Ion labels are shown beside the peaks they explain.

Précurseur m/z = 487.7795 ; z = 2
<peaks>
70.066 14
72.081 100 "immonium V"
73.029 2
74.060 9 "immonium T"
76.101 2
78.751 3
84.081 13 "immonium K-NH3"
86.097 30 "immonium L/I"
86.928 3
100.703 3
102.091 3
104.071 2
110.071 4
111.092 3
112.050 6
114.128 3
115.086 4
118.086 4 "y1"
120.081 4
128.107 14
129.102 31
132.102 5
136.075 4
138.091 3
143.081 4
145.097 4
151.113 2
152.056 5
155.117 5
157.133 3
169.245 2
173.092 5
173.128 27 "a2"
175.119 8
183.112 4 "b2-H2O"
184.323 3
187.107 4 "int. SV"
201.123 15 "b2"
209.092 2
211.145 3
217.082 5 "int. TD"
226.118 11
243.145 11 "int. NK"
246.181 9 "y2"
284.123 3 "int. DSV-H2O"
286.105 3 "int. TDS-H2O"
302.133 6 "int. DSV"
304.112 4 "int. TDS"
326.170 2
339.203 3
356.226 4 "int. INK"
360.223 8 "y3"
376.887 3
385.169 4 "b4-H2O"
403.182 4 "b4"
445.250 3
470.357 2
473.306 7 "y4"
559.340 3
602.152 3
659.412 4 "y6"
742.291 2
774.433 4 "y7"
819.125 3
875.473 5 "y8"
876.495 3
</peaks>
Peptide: VTDSVINKV
Conf.: very high
Mods: none; Theoretical neutral mass: 973.5444 Da; Mass error: +0.0 ppm; Precursor neutral mass: 973.544 Da; Order taken from the database: none

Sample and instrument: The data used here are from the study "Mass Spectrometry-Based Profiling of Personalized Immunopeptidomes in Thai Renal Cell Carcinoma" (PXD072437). This one is from Homo sapiens. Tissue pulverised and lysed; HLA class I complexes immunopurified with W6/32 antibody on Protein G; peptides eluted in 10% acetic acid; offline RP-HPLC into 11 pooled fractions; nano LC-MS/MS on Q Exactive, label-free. Sample conditions: material: kidney tumour tissue; clinical group: renal cell carcinoma; extract: HLA class I immunopeptides (W6/32 immunoprecipitation); fraction: 1. The peptides went into the measurement without being digested by a protease. The peptides were measured on Q Exactive HF.